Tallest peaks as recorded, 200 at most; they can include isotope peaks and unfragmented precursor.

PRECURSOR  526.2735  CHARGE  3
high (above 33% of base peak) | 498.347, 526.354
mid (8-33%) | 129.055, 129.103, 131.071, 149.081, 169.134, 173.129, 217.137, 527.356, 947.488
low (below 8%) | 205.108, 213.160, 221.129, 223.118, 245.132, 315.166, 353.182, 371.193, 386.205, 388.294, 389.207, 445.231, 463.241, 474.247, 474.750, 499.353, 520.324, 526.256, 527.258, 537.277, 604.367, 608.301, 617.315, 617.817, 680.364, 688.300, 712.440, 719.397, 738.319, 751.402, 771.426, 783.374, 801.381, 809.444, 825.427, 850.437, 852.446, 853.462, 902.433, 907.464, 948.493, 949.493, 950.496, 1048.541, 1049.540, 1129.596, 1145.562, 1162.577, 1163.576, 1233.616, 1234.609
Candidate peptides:
1. IMVANTPMDTDKIK (secure)
Monoisotopic mass: 1575.8001 Da | Error: -0.9 ppm | Explained intensity: 22%
Marked peaks: 129.103 -> y1-H2O, 217.137 -> a2, 245.132 -> b2, 386.205 -> internal VANT, 388.294 -> y3, 474.247 -> y8++, 474.750 -> y8++ isotope, 604.367 -> y5, 608.301 -> y11-H2O++, 617.315 -> y11++, 617.817 -> y11++ isotope, 688.300 -> internal PMDTDK, 719.397 -> y6, 850.437 -> y7, 947.488 -> y8, 948.493 -> y8 isotope, 949.493 -> y8 2nd isotope, 950.496 -> y8 3rd isotope, 1048.541 -> y9, 1049.540 -> y9 isotope, 1145.562 -> y10-NH3, 1162.577 -> y10, 1163.576 -> y10 isotope, 1233.616 -> y11, 1234.609 -> y11 isotope

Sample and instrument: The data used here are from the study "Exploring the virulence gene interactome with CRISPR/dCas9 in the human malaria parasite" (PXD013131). The sample derives from Plasmodium falciparum 3D7. Sample conditions: strain: 3D7. Digestion: trypsin. Recorded with HCD fragmentation (instrument: Q Exactive HF-X).